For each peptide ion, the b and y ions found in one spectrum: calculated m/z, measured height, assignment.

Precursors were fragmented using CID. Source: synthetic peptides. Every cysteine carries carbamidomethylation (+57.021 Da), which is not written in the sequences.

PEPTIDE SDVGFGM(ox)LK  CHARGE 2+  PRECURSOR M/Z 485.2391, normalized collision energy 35
147.113	2	y1
203.066	14	b2
260.197	6	y2
302.135	23	b3
359.156	15	b4
384.210	56	y7++
407.232	8	y3
441.723	4	y8++
464.254	47	y4
506.225	19	b5
563.246	3	b6
611.322	24	y5
668.344	100	y6
710.281	5	b7
767.412	34	y7
823.365	6	b8

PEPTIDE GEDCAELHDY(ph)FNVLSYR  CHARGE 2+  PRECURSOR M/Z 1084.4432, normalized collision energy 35
302.098	1	b3
338.182	4	y2
425.214	17	y3
462.129	3	b4
514.193	8	b9++
533.166	1	b5
538.298	27	y4
571.258	5	y8++
637.367	14	y5
662.209	5	b6
697.300	9	y10++
709.242	6	b11++
751.410	23	y6
753.842	10	y11++
766.263	2	b12++
775.293	14	b7
815.798	3	b13++
818.364	7	y12++
853.882	18	y13++
872.340	7	b14++
898.478	23	y7
912.352	35	b8
915.856	3	b15++
933.898	59	y14++
991.411	50	y15++
997.387	8	b16++
1027.379	49	b9
1055.932	22	y16++
1141.508	53	y8
1256.535	64	y9
1270.408	14	b10
1393.594	100	y10
1417.477	12	b11
1506.678	44	y11
1531.520	11	b12
1630.588	18	b13
1635.720	4	y12
1706.757	3	y13
1743.672	25	b14
1830.704	2	b15
1993.767	4	b16

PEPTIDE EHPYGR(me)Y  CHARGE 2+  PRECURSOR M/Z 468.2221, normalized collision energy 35
267.109	29	b2
335.171	5	y5++
377.685	2	b6++
403.701	5	y6++
409.219	4	y3
572.283	3	y4
669.336	100	y5

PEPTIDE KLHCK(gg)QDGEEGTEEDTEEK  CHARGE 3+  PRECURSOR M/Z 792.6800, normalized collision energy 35
242.186	6	b2
270.142	4	b4++
276.155	9	y2
379.245	18	b3
405.198	3	y3
455.240	7	b6++
506.246	42	y4
512.753	62	b7++
519.217	3	y9++
539.276	12	b4
541.264	17	b8++
583.738	7	y10++
605.785	37	b9++
621.273	24	y5
648.260	9	y11++
670.307	100	b10++
676.770	9	y12++
698.817	37	b11++
734.284	6	y13++
749.341	61	b12++
750.315	56	y6
781.414	83	b5
813.862	8	b13++
878.384	21	b14++
879.358	41	y7
909.472	14	b6
980.405	76	y8
986.421	1	b16++
999.397	8	y16++
1024.499	24	b7
1037.427	76	y9
1050.942	57	b17++
1067.927	19	y17++
1081.521	4	b8
1115.464	25	b18++
1124.469	2	y18++
1166.469	31	y10
1210.563	6	b9
1295.512	3	y11
1339.606	6	b10
1352.534	21	y12
1396.627	3	b11
1467.561	7	y13

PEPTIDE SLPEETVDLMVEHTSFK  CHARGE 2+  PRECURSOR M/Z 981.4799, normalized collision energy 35
381.213	2	y3
482.261	3	y4
556.261	2	b5
619.320	5	y5
653.329	1	y11++
748.362	9	y6
768.374	4	y13++
832.895	2	y14++
847.431	9	y7
871.404	2	b8
881.422	100	y15++
937.964	2	y16++
1091.555	12	y9
1115.529	1	b10
1206.582	18	y10
1305.651	6	y11
1406.698	6	y12
1480.699	2	b13
1535.741	2	y13
1581.746	2	b14
1761.836	2	y15

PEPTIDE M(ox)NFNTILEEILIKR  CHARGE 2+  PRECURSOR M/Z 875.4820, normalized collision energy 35
262.086	13	b2
303.214	10	y2
409.154	13	b3
416.298	16	y3
523.197	6	b4
529.382	23	y4
614.387	3	y10++
624.245	10	b5
642.466	19	y5
671.409	6	y11++
737.329	10	b6
744.943	32	y12++
771.509	32	y6
801.964	6	y13++
850.413	3	b7
900.551	39	y7
1013.635	100	y8
1108.498	6	b9
1126.719	39	y9
1221.582	6	b10
1227.767	26	y10
1334.666	10	b11
1341.810	32	y11
1447.750	3	b12
1488.878	19	y12